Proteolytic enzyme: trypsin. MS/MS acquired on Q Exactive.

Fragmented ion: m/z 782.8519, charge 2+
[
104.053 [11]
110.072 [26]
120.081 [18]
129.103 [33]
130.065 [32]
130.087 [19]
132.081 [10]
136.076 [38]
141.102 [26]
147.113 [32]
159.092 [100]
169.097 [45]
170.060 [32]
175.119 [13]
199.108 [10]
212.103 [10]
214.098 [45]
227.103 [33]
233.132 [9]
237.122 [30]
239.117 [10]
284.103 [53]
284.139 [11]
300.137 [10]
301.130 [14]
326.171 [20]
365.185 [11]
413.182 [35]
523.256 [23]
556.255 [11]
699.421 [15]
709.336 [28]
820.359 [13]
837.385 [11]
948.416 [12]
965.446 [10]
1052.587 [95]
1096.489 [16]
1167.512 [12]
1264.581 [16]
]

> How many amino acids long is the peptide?
13 residues in total.

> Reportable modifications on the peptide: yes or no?
No, there is none to report.

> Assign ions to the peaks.
  147.11 y1
  365.19 y3
  523.26 y5
  709.34 y6
  837.39 y7
  965.45 y8
  1096.49 y9
  1167.51 y10
  1264.58 y11
  301.13 b2
  129.10 y1-H2O
  130.09 y1-NH3
  820.36 y7-NH3
  948.42 y8-NH3
  284.10 b2-NH3
  300.14 int. PAM
  556.26 int. PAMQQ
  104.05 imm M
  159.09 imm W

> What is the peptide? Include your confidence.
WNPAMQQWGTSMK (confidence 99%)

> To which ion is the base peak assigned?
m/z 159.092 corresponds to imm W, i.e. the immonium ion of tryptophan.

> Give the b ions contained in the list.
b2.